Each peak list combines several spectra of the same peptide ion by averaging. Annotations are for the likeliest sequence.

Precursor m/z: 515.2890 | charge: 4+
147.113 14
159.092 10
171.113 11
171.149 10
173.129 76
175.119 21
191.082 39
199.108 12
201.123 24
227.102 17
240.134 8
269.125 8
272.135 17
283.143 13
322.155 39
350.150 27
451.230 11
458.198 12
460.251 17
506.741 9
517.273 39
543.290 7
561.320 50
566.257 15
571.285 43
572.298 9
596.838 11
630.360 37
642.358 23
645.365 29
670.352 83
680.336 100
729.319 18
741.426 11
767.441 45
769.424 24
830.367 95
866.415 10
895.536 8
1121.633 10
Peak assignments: 147.11 y1+ | 767.44 y8+ | 895.54 y9+ | 1121.63 y11+ | 561.32 y11++ | 596.84 y12++ | 645.37 y13++ | 272.14 b2+ | 458.20 b4+ | 571.29 b5+ | 670.35 b6+ | 769.42 b7+ | 201.12 y2-NH3+ | 460.25 b9-H2O++ | 543.29 a5+ | 642.36 a6+ | 741.43 a7+ | 283.14 internal-PQG | 572.30 b5+ iso1
Proposed sequence: RN[Deamidated]GELVVPAPEKPVPQGAAK
Confidence in the match: firm, 99%
Other candidates: none found
Modified residues: deamidation on N2
Molecular formula: C91H152N26O28
Protein match: Quinoprotein glucose dehydrogenase (gcd, P15877)
Residues: 503-522
Species: Escherichia coli
Order taken from the database: R1-N2, G3-E4, P10-E11, P13-A19

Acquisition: The analysed material came from Escherichia coli. The spectra were recorded with HCD fragmentation.